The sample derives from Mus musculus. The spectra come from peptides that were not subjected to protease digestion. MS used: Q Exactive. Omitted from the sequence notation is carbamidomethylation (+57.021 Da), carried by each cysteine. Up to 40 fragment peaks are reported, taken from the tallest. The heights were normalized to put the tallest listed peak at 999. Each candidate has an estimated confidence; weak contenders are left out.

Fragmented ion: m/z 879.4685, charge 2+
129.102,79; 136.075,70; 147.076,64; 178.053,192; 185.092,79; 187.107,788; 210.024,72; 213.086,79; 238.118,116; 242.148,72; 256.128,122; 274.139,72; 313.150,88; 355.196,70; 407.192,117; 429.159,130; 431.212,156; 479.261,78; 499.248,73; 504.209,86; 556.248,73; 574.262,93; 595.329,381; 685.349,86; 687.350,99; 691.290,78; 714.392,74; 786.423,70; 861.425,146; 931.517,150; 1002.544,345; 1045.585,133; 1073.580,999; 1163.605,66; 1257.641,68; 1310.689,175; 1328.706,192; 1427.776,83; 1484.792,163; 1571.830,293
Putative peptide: RAPAAQPPAAAAPSAVGSPA (fairly high)
Modified residues: none
Backbone bonds with an ion: 8 of 19
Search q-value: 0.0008
Measured neutral mass: 1756.922 Da
Peaks accounted for:
129.102,79 "unknown"; 136.075,70 "unknown"; 147.076,64 "unknown"; 178.053,192 "unknown"; 185.092,79 "PS internal"; 187.107,788 "y2"; 210.024,72 "unknown"; 213.086,79 "unknown"; 238.118,116 "unknown"; 242.148,72 "unknown"; 256.128,122 "y3-H2O"; 274.139,72 "y3"; 313.150,88 "y4-H2O"; 355.196,70 "PSAV internal"; 407.192,117 "unknown"; 429.159,130 "unknown"; 431.212,156 "unknown"; 479.261,78 "PPAAAA internal"; 499.248,73 "PSAVGS internal"; 504.209,86 "unknown"; 556.248,73 "unknown"; 574.262,93 "unknown"; 595.329,381 "b6"; 685.349,86 "y8"; 687.350,99 "unknown"; 691.290,78 "unknown"; 714.392,74 "b16(2+)"; 786.423,70 "b18(2+)"; 861.425,146 "unknown"; 931.517,150 "b10"; 1002.544,345 "b11"; 1045.585,133 "a12"; 1073.580,999 "b12"; 1163.605,66 "y14"; 1257.641,68 "unknown"; 1310.689,175 "b15-H2O"; 1328.706,192 "b15"; 1427.776,83 "b16"; 1484.792,163 "b17"; 1571.830,293 "b18"